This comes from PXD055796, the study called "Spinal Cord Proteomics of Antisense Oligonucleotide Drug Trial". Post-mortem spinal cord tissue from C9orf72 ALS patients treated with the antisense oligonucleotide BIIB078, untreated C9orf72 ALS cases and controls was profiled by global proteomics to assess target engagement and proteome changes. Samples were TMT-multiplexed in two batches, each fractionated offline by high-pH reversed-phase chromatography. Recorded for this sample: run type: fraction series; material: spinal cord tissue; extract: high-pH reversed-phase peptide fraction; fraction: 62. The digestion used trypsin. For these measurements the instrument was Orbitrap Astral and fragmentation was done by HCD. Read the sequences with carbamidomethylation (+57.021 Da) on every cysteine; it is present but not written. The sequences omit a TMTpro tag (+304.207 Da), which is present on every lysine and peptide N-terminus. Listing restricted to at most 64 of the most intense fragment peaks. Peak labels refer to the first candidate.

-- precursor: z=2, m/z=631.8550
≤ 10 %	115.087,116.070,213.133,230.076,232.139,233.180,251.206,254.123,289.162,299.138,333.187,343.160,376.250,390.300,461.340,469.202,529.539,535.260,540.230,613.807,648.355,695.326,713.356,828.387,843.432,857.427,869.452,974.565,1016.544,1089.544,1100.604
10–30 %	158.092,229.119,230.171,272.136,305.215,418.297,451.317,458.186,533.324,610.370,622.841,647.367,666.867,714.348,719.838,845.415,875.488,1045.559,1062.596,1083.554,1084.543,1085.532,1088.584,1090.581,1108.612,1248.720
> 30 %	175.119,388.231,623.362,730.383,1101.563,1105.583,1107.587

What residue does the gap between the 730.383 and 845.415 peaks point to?
The distance between the peaks is 115.032, which fits the residue mass of aspartate (D), 115.027.

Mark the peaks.
158.092: y1-NH3 | 175.119: y1 | 272.136: y2-NH3 | 289.162: y2 | 305.215: whole tag | 343.160: internal-DNL | 388.231: y3 | 390.300: a1 | 418.297: b1 | 458.186: internal-DNLD | 533.324: b2 | 622.841: prec-H2O++ | 647.367: b3 | 713.356: y6-NH3 | 730.383: y6 | 828.387: y7-NH3 | 845.415: y7 | 875.488: b5 | 1088.584: b7

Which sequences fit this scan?
1. IDNLDVNR - 95%

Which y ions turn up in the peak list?
y1, y2, y3, y6 and y7.

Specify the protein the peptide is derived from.
PC4 and SFRS1-interacting protein (PSIP1, O75475), residues 365 to 372.

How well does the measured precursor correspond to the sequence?
m/z calculated: 631.8548. Resulting error: +0.3 ppm.